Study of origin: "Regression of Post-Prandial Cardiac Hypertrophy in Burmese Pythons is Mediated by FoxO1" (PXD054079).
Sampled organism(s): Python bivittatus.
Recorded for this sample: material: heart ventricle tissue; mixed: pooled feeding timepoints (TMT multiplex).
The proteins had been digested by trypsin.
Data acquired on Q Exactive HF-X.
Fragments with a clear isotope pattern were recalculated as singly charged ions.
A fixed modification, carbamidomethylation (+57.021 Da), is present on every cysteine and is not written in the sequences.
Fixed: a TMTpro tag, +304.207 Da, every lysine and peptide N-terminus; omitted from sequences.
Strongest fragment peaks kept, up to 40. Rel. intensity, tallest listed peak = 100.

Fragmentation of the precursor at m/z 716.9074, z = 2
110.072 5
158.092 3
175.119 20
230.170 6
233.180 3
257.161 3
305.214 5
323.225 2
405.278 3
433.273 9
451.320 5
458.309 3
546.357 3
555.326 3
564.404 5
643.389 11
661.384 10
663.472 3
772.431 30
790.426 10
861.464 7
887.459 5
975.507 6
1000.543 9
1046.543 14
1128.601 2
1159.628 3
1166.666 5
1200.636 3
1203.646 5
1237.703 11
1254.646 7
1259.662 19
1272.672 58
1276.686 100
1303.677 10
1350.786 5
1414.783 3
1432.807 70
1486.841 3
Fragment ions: 175.119 y1, 458.309 y4, 643.389 y6, 772.431 y7, 887.459 y8, 1000.543 y9, 433.273 b1, 546.357 b2, 661.384 b3, 790.426 b4, 861.464 b5, 975.507 b6, 1046.543 b7, 1159.628 b8, 158.092 y1-NH3, 257.161 y2-NH3, 555.326 y5-NH3, 405.278 a1, 1432.807 precursor, 305.214 cleaved tag
Ranking:
* QLDEANALVR 99%
Monoisotopic mass: 1431.8006 Da
Precursor error: -0.3 ppm
Matched intensity: 47%
Backbone bonds with an ion: 9 of 9
Protein match: Rho-associated protein kinase 2-like (LOC103067213, A0A9F2WJF1)
Location: 83-92
Precursor neutral mass: 1431.800 Da
Order not fixed by the main ion series: none